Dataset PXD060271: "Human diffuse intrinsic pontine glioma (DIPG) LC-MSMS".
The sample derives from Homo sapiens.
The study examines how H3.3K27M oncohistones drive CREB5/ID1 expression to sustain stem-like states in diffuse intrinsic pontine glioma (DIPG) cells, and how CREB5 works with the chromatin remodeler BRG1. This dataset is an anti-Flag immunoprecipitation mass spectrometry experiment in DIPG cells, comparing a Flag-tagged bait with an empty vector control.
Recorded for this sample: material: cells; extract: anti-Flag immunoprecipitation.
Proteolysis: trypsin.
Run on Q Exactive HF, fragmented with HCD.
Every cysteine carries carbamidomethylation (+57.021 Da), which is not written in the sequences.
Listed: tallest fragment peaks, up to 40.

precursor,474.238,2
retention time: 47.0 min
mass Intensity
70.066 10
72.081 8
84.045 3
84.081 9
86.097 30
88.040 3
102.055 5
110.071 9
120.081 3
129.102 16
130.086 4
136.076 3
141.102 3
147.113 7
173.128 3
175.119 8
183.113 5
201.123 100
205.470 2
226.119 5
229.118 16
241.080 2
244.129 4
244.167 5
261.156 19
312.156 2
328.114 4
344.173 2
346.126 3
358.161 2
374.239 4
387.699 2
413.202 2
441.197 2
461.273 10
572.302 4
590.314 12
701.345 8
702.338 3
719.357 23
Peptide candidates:
1. DLEESINK (near certain)
Modifications: none
Monoisotopic mass: 946.4607 Da
Protein's organism: Homo sapiens
Annotated peaks:
147.113: y1
261.156: y2
374.239: y3
461.273: y4
590.314: y5
719.357: y6
229.118: b2
358.161: b3
129.102: y1-H2O
130.086: y1-NH3
244.129: y2-NH3
572.302: y5-H2O
701.345: y6-H2O
702.338: y6-NH3
88.040: a1
201.123: a2
328.114: internal EES-H2O
346.126: internal EES
84.045: E-H2O immonium
84.081: K-NH3 immonium
86.097: L/I immonium
102.055: E immonium